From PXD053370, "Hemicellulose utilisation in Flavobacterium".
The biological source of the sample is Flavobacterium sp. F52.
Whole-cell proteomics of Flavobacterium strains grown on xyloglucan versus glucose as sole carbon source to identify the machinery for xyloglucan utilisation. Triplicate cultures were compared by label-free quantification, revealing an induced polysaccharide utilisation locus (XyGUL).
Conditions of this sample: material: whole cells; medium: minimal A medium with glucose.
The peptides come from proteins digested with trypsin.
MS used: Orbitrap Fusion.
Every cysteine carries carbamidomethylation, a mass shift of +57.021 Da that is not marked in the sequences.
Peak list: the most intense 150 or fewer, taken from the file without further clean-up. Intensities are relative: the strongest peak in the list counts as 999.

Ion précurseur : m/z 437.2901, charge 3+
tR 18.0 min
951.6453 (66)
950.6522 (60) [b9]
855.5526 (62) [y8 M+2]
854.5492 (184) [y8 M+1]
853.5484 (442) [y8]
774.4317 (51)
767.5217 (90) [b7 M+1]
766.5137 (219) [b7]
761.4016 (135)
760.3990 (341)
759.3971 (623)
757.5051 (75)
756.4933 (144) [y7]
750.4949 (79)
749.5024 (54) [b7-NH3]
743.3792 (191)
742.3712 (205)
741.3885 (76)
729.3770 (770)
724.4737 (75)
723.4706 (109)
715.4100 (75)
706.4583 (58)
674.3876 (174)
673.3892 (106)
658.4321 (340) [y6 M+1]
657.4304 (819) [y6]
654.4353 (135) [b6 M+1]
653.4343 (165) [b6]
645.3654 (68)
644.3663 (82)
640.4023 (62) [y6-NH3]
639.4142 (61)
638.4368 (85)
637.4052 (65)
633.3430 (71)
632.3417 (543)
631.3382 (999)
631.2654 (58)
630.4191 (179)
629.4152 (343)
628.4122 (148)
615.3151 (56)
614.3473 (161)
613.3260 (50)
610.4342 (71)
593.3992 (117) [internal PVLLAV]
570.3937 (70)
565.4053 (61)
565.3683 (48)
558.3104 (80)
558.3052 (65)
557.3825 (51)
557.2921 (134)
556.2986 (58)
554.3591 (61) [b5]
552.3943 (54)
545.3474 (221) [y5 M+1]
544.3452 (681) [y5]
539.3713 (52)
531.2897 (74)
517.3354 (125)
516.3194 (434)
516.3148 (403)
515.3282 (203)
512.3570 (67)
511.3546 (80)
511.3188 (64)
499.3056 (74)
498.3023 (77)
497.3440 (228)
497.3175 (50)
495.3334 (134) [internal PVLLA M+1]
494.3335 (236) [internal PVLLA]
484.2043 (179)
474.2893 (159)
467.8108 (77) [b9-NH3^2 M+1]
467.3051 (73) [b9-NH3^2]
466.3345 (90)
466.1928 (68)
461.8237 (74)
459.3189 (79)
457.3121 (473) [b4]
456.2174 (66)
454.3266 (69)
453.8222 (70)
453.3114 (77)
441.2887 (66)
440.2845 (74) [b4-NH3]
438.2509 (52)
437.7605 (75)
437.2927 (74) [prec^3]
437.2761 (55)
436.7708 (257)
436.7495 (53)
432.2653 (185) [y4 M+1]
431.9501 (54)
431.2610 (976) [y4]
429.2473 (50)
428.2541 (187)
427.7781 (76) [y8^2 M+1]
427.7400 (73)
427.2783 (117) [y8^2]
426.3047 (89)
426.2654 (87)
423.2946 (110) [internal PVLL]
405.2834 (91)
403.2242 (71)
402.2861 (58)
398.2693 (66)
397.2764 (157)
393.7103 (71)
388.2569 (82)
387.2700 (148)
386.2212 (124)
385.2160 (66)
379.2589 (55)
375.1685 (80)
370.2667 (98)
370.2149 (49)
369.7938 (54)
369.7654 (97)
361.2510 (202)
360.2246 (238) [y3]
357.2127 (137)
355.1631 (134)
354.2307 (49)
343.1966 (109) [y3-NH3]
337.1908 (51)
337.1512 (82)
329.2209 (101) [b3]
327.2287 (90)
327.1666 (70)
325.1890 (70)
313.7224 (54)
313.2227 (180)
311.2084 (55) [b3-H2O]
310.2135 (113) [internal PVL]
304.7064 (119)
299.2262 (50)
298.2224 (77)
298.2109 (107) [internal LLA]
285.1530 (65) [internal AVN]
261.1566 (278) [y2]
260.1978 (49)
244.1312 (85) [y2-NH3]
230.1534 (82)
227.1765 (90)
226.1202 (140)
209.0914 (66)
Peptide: KVTKPVLLAVNK [high]
PTMs: none
Chemical formula: C61H112N16O15
Monoisotopic mass: 1308.8493 Da
Mass error: -0.6 ppm
Share of listed intensity explained: 35%
Bond coverage: 8 of 11
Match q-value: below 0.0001